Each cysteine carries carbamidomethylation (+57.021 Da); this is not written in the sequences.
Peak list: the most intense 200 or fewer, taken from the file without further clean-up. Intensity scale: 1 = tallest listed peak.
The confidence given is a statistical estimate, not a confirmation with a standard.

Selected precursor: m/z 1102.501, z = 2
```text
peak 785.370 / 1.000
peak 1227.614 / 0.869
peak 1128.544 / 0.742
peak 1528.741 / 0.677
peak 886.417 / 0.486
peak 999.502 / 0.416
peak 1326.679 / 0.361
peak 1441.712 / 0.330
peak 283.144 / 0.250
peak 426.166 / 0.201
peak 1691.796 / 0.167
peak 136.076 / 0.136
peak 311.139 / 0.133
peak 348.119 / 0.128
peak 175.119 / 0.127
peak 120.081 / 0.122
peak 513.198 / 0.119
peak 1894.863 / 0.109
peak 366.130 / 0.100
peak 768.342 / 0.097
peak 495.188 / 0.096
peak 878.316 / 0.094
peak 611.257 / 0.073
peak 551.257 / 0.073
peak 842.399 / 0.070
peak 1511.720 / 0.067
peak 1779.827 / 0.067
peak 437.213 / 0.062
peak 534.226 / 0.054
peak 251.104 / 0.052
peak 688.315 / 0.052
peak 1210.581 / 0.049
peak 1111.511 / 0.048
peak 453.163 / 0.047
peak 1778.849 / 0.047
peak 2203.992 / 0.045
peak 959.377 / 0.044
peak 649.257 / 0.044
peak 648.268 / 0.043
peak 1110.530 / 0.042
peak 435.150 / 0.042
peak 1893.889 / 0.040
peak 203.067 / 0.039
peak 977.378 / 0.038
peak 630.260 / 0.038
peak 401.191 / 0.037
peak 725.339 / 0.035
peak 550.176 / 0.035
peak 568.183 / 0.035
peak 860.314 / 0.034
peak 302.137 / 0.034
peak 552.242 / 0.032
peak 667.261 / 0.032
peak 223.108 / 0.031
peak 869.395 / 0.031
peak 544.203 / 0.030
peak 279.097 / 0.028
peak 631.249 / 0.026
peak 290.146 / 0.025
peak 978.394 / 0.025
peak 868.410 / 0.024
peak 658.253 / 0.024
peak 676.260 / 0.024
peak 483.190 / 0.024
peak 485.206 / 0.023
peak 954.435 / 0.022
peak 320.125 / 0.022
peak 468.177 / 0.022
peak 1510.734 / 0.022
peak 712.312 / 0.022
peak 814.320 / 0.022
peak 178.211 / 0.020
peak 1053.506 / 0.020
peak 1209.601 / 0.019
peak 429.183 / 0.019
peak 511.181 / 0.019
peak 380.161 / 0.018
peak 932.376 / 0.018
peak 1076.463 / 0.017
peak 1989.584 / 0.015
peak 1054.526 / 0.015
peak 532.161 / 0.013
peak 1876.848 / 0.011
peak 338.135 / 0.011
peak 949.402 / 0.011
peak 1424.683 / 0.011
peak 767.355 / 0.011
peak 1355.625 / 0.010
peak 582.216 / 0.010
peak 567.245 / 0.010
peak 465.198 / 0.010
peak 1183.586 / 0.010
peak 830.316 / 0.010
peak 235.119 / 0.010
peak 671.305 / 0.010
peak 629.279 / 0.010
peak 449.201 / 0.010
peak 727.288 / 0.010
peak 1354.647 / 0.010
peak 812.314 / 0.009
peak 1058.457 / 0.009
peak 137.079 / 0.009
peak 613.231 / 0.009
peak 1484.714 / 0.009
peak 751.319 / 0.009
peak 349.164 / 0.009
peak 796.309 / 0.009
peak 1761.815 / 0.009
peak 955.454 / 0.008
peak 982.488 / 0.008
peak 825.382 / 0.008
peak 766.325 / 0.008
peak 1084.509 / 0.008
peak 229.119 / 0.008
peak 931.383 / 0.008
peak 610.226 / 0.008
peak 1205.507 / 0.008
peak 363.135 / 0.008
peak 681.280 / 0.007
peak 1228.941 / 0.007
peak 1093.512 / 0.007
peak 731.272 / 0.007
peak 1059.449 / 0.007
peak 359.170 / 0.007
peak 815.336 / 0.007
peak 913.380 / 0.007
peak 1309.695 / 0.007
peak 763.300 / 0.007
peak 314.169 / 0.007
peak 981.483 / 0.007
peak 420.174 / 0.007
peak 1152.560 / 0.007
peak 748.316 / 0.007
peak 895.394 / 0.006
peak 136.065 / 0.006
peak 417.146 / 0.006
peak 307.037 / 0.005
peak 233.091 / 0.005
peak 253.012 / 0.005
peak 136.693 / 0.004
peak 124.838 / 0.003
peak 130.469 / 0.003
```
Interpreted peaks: 120.081: Imm-F, 136.076: Imm-Y, 137.079: Imm-Y iso1, 175.119: y1, 203.067: int DS, 223.108: int SY-CO, 229.119: int VE, 233.091: int SY-H2O, 235.119: int PH, 251.104: int SY, 279.097: int YD, 283.144: a2, 290.146: y2, 302.137: int SDV, 311.139: b2, 314.169: int DVV, 320.125: int SYS-H2O, 338.135: int SYS, 348.119: int YDS-H2O, 349.164: int PHN, 366.130: int YDS, 426.166: b3, 437.213: y3, 453.163: int DSYS, 465.198: int YSDV, 485.206: a4, 495.188: b4-H2O, 513.198: b4, 534.226: y4-NH3, 551.257: y4, 611.257: int PHNFD, 648.268: a5, 658.253: b5-H2O, 676.260: b5, 688.315: y5, 763.300: b6, 767.355: y6-H2O, 768.342: y6-NH3, 785.370: y6, 860.314: b7-H2O, 868.410: y7-H2O, 869.395: y7-NH3, 878.316: b7, 886.417: y7, 959.377: b8-H2O, 981.483: y8-H2O, 999.502: y8, 1058.457: b9-H2O, 1076.463: b9, 1110.530: y9-H2O, 1111.511: y9-NH3, 1128.544: y9, 1205.507: b10, 1209.601: y10-H2O, 1210.581: y10-NH3, 1227.614: y10, 1326.679: y11, 1424.683: y12-NH3, 1441.712: y12, 1510.734: y13-H2O, 1511.720: y13-NH3, 1528.741: y13, 1691.796: y14, 1761.815: y15-NH3, 1778.849: y15, 1876.848: y16-NH3, 2203.992: parent
Hits:
#1 FYDSYSDVVELTPHNFDR (confidence 99%)
Molecular formula: C100H138N24O33
Monoisotopic mass: 2202.9858 Da
Share of listed intensity explained: 86%
Bond coverage: 16 of 17
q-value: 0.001
Protein match: protein disulfide-isomerase (LOC113496778, A0A7E5VUT9)
Location: 20-37
Order taken from the database: F1-Y2

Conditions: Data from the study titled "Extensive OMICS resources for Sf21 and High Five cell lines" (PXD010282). The study covers Spodoptera frugiperda and Trichoplusia ni. The sample: strain: High Five; material: cells; extract: tryptic peptides, high pH reversed-phase prefractionated; method: MaxQuant Andromeda peak list, HCD FTMS. Digestion protease: trypsin. Charge deconvolution was applied to those fragments whose charge was readable.